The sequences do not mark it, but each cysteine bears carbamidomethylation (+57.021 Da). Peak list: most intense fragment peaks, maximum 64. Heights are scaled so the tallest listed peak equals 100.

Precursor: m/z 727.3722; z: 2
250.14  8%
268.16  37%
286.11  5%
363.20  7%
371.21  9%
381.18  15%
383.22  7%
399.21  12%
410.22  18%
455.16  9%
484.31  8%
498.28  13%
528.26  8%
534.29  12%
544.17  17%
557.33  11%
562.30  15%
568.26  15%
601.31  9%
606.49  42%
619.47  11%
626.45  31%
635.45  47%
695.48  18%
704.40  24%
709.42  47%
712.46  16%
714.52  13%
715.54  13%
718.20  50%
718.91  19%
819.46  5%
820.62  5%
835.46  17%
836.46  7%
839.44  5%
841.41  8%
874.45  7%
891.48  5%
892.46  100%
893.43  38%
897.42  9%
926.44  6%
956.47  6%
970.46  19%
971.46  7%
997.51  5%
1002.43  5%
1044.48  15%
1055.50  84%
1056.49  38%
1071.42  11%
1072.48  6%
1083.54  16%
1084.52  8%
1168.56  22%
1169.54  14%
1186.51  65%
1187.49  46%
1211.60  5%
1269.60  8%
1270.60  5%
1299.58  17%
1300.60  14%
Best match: SPTLYGISHDDLK(+8), 99%
Mods: a heavy SILAC label on K13
Formula: C58[13C]6H100N14[15N]2O22
Precursor error: -2.9 ppm
Explained intensity: 70%
Organism: Homo sapiens
Neutral mass: 1452.730 Da
Assigned peaks: y(2) (268.16); y(3) (383.22); y(4) (498.28); y(7) (835.46); y(8) (892.46); y(9) (1055.50); y(9)^2+ (528.26); y(10) (1168.56); y(11) (1269.60); b(3) (286.11); b(4) (399.21); b(5) (562.30); b(8) (819.46); b(9) (956.47); b(10) (1071.42); b(11) (1186.51); b(12) (1299.58); y(2)-H2O (250.14); y(8)-H2O (874.45); y(11)-H2O^2+ (626.45); b(4)-H2O (381.18); b(5)-H2O (544.17); b(6)-H2O (601.31); a(4) (371.21); a(5) (534.29); y(5) or y(11)^2+ (635.45); a(7) or y(6)-H2O (704.40); prec-H2O^2+ (718.20); y(7) 13C (836.46); y(8) 13C (893.43); y(9) 13C (1056.49); b(10) 13C (1072.48); y(10) 13C (1169.54); b(11) 13C (1187.49); y(11) 13C (1270.60); b(12) 13C (1300.60)

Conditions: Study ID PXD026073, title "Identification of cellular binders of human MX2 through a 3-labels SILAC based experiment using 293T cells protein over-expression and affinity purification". Organism(s): Homo sapiens. Sample conditions: strain: 293T; material: cell lysate; extract: streptavidin affinity purification. Digest: trypsin. These spectra were measured on LTQ Orbitrap Velos. The fragment scans are low resolution (about ±0.5 m/z).